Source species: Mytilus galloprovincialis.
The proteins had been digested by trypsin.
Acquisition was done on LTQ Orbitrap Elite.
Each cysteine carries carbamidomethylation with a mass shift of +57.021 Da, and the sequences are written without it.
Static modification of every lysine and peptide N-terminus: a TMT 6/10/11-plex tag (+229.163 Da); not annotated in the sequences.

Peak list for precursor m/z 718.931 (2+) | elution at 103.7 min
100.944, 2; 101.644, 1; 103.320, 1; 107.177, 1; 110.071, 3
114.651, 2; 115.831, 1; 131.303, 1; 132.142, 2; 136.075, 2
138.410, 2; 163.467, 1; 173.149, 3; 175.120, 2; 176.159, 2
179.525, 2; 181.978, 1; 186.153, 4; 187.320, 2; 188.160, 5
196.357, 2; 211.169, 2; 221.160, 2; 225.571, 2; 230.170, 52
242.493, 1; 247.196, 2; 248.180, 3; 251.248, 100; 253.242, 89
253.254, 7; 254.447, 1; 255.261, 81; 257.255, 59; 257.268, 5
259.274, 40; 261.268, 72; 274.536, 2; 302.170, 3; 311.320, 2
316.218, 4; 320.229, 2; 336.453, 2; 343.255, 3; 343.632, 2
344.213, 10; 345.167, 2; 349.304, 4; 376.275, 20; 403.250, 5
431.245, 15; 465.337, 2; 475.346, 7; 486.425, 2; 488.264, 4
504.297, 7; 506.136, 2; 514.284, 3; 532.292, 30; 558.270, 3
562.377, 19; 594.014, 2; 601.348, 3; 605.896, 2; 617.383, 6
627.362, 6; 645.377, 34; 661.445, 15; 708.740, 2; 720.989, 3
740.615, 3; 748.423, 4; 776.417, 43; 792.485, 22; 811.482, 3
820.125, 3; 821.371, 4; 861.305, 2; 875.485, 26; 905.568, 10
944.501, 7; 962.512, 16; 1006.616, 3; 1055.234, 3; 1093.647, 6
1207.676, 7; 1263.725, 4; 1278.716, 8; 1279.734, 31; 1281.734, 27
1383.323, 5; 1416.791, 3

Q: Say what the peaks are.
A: 376.28 y1, 475.35 y2, 562.38 y3, 661.45 y4, 792.49 y5, 905.57 y6, 1006.62 y7, 1093.65 y8, 344.21 b1, 431.25 b2, 532.29 b3, 645.38 b4, 776.42 b5, 875.49 b6, 962.51 b7, 514.28 b3-H2O, 627.36 b4-H2O, 944.50 b7-H2O, 316.22 a1, 403.25 a2, 504.30 a3, 617.38 a4, 748.42 a5, 302.17 STI internal, 230.17 intact tag

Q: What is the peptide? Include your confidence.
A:
- NSTIMVSVK, 99%

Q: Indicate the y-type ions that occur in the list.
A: y1, y2, y3, y4, y5, y6, y7 and y8.